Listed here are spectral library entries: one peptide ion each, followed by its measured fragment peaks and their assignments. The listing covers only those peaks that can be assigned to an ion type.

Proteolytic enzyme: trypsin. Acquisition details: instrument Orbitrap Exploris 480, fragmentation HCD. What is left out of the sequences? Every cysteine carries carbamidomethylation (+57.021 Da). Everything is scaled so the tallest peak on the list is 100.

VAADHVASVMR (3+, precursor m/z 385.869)
110.071 = 59 (immonium H)
143.118 = 40 (a2)
171.113 = 20 (b2)
175.119 = 39 (y1)
400.215 = 40 (y7++)
457.729 = 19 (y8++)
466.241 = 15 (a5)
484.239 = 10 (y9-H2O++)
492.260 = 25 (y4)
493.248 = 33 (y9++)
494.236 = 23 (b5)
528.766 = 75 (y10++)
563.297 = 100 (y5)
662.365 = 62 (y6)
Confidence: very strong

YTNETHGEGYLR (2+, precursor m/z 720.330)
110.071 = 13 (immonium H)
136.076 = 40 (immonium Y)
175.119 = 29 (y1)
216.098 = 10 (int TN)
237.123 = 30 (a2)
244.092 = 15 (int NE)
247.107 = 9 (b2-H2O)
265.118 = 19 (b2)
288.203 = 7 (y2)
327.131 = 7 (int TNE-H2O)
345.141 = 12 (int TNE)
361.150 = 12 (b3-H2O)
379.160 = 11 (b3)
416.209 = 21 (y7++)
466.733 = 19 (y8++)
480.208 = 7 (a4)
508.199 = 13 (b4)
508.286 = 26 (y4)
522.250 = 11 (y9-H2O++)
531.256 = 9 (y9++)
579.269 = 7 (y10-H2O++)
579.764 = 11 (y10-NH3++)
588.276 = 75 (y10++)
591.242 = 8 (b5-H2O)
609.247 = 9 (b5)
629.793 = 12 (y11-H2O++)
637.331 = 13 (y5)
638.799 = 68 (y11++)
694.352 = 100 (y6)
711.325 = 81 (prec-H2O++)
718.316 = 11 (a6)
728.299 = 10 (b6-H2O)
746.311 = 16 (b6)
831.410 = 100 (y7)
932.461 = 76 (y8)
1061.501 = 26 (y9)
1152.460 = 7 (b10)
1175.545 = 45 (y10)
1265.550 = 8 (b11)
1276.591 = 6 (y11)
Confidence: very strong

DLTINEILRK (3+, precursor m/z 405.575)
102.055 = 5 (immonium E)
129.102 = 18 (y1-H2O)
130.086 = 10 (y1-NH3)
147.113 = 19 (y1)
187.144 = 66 (int LT-CO)
200.139 = 37 (y3-NH3++)
201.123 = 100 (a2)
215.139 = 12 (int LT)
228.134 = 7 (int IN)
229.118 = 11 (b2)
244.093 = 3 (int NE)
303.213 = 4 (y2)
386.737 = 14 (y6++)
416.298 = 14 (y3)
443.279 = 12 (y7++)
493.803 = 27 (y8++)
529.381 = 10 (y4)
658.424 = 11 (y5)
755.443 = 7 (y6-NH3)
772.467 = 59 (y6)
Confidence: very strong

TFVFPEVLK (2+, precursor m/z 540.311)
102.055 = 10 (immonium E)
120.081 = 57 (immonium F)
129.102 = 33 (y1-H2O)
130.086 = 13 (y1-NH3)
147.113 = 21 (y1)
221.128 = 100 (a2)
249.124 = 48 (b2)
260.197 = 9 (y2)
326.172 = 13 (int PEV)
348.190 = 7 (b3)
585.360 = 36 (y5)
732.429 = 37 (y6)
831.497 = 41 (y7)
Confidence: very strong

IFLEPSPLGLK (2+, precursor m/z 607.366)
102.055 = 7 (immonium E)
120.081 = 39 (immonium F)
129.102 = 28 (y1-H2O)
147.113 = 14 (y1)
233.164 = 70 (a2)
261.159 = 70 (b2)
356.224 = 13 (y7++)
374.243 = 15 (b3)
390.201 = 7 (int FLE)
503.293 = 8 (b4)
527.357 = 17 (y5)
711.440 = 100 (y7)
822.474 = 12 (y8-H2O)
840.483 = 27 (y8)
953.567 = 59 (y9)
1100.632 = 13 (y10)
Confidence: very strong